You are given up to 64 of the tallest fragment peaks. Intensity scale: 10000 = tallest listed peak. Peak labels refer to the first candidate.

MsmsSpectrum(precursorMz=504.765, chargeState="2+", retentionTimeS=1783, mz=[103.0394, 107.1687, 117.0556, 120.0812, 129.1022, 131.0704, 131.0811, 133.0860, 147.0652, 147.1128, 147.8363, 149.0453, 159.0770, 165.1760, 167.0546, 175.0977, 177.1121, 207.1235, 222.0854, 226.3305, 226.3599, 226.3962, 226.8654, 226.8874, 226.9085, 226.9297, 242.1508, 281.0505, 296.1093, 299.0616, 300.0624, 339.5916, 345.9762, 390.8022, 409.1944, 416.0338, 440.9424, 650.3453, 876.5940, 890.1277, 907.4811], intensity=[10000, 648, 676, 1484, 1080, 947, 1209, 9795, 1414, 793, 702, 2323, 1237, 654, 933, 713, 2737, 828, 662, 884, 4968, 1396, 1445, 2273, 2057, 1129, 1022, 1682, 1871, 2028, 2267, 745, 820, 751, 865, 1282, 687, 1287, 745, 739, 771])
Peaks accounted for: {"147.1128": "y1+ +K", "296.1093": "y2+ +C(+45.99)", "409.1944": "y3+ +I", "650.3453": "y5+ +QL", "907.4811": "y8+ +GSL", "159.0770": "b2+ +TG", "129.1022": "y1-H2O+", "131.0811": "a2+"}
Call: TGSLQLIC(+45.99)K
Est. probability: 90%
Modifications: methylthio (MMTS) blocking on C8 | Calculated monoisotopic mass: 1007.5144 Da | Intensity explained: 13% | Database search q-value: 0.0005 | Taxon: Homo sapiens | Neutral mass: 1007.515 Da | Order taken from the database: S3-L4, Q5-L6

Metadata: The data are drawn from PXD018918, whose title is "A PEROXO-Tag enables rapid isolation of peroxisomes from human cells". The sample material stems from Homo sapiens. Experimental condition: strain: HEK293T; material: peroxisome immunoprecipitate; extract: anti-HA immunoprecipitation (PEROXO-IP); pool: Control-PEROXO and HA-PEROXO cells combined, high pH fractionated. Peptides were produced with trypsin as the protease. MS/MS on Q Exactive HF-X, fragmentation by HCD.